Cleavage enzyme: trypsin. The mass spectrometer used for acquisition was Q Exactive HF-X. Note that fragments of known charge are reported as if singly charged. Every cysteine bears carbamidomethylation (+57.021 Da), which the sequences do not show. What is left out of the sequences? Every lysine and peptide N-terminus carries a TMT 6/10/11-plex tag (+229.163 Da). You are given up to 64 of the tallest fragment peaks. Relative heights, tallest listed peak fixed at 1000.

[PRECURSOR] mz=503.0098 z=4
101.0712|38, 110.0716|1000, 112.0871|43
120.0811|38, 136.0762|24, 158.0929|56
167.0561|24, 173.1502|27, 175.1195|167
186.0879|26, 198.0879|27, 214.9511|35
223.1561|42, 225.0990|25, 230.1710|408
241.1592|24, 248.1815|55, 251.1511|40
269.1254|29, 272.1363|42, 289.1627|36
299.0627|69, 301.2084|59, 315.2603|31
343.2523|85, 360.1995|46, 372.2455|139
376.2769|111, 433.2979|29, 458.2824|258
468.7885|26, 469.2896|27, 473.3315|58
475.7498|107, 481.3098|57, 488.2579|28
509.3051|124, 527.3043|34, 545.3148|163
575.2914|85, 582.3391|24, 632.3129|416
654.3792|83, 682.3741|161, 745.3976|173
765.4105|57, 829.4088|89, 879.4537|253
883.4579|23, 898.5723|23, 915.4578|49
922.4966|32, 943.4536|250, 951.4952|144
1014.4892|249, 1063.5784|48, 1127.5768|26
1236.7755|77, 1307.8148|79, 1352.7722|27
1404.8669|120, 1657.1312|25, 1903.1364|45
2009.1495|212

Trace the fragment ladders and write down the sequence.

The precursor m/z of 503.0098 at charge 4+ translates to a neutral mass of 2008.010 Da.

Reading from the C-terminal end, the y series starts at water plus a proton (19.018):
y1 175.1195: +156.1017 = R
y2 289.1627: +114.0432 = N
y3 360.1995: +71.0368 = A
y4 488.2579: +128.0584 = Q
y5 575.2914: +87.0335 = S
y6 632.3129: +57.0215 = G
y7 745.3976: +113.0847 = L/I
From the last y ion up to MH+: 1263.62 = a gap, left open

b series, read from the N-terminus, starting from a proton (1.007):
b1 343.2523: +342.2450 = L/I with the terminal +229.16
b2 458.2824: +115.0301 = a gap consistent with D
b3 545.3148: +87.0324 = S
b4 682.3741: +137.0593 = H
b5 829.4088: +147.0347 = M(+15.99)
b6 943.4536: +114.0448 = N
b7 1014.4892: +71.0356 = A
b8 1127.5768: +113.0876 = L/I

Joining the ladders at b 1127.5768 and y 745.3976: 137.05 = H

Result: L(115.0301 Da)SHM[Oxidation]NALHLGSQANR, incomplete where a mass is shown. Read L as L or I.

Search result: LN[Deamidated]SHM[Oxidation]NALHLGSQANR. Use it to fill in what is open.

N[Deamidated] accounts for the 115.0301 gap (calc. 115.027).
Whole peptide: calculated 2008.011 Da, measured 2008.010.

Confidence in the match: confident
Explained peaks: 110.0716 -> H immonium; 632.3129 -> y6; 230.1710 -> intact tag; 458.2824 -> b2; 879.4537 -> b6-CH4SO; 943.4536 -> b6; 1014.4892 -> b7; 745.3976 -> y7; 175.1195 -> y1; 545.3148 -> b3; 682.3741 -> b4; 829.4088 -> b5; 343.2523 -> b1; 575.2914 -> y5; 654.3792 -> a4; 765.4105 -> b5-CH4SO; 158.0929 -> y1-NH3; 915.4578 -> a6; 1063.5784 -> b8-CH4SO; 360.1995 -> y3; 112.0871 -> R-NH3 immonium; 223.1561 -> internal-LH-CO; 272.1363 -> y2-NH3; 251.1511 -> internal-LH; 101.0712 -> Q immonium; 289.1627 -> y2; 527.3043 -> b3-H2O; 315.2603 -> a1; 488.2579 -> y4; 1127.5768 -> b8; 186.0879 -> internal-NA; 225.0990 -> internal-SH